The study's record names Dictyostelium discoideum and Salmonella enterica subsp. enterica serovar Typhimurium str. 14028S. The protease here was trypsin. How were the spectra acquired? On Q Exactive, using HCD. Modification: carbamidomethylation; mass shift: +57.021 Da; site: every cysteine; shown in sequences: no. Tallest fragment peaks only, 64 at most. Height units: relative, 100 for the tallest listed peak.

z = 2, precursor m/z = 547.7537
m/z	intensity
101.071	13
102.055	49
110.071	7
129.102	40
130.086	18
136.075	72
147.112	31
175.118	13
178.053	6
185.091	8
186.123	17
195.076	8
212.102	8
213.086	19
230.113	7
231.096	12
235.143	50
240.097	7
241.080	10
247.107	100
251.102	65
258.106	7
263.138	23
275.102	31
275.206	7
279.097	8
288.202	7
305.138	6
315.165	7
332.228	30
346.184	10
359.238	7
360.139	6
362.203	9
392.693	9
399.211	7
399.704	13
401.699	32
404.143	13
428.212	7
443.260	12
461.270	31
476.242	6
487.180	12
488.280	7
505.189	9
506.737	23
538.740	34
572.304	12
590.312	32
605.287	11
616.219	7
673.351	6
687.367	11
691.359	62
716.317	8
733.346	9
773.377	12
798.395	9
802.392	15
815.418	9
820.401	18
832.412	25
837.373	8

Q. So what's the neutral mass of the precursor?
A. 1093.493 Da, which is the difference m/z − 1.00728 multiplied by 2.

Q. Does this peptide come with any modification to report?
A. Yes, the peptide bears cyclisation to pyroglutamate on the N-terminus.

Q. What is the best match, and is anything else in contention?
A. (pyro)-QYETEEGKK (secure)

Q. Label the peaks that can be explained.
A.
147.112 y(1)
275.206 y(2)
332.228 y(3)
461.270 y(4)
590.312 y(5)
691.359 y(6)
346.184 y(6)^2+
820.401 y(7)
275.102 b(2)
404.143 b(3)
505.189 b(4)
129.102 y(1)-18
130.086 y(1)-17
443.260 y(4)-18
572.304 y(5)-18
673.351 y(6)-18
802.392 y(7)-18
401.699 y(7)-18^2+
487.180 b(4)-18
616.219 b(5)-18
247.107 a(2)
186.123 int. GK
213.086 int. ET-18
231.096 int. ET
315.165 int. EGK
360.139 int. ETE
101.071 imm(Q)
102.055 imm(E)
136.075 imm(Y)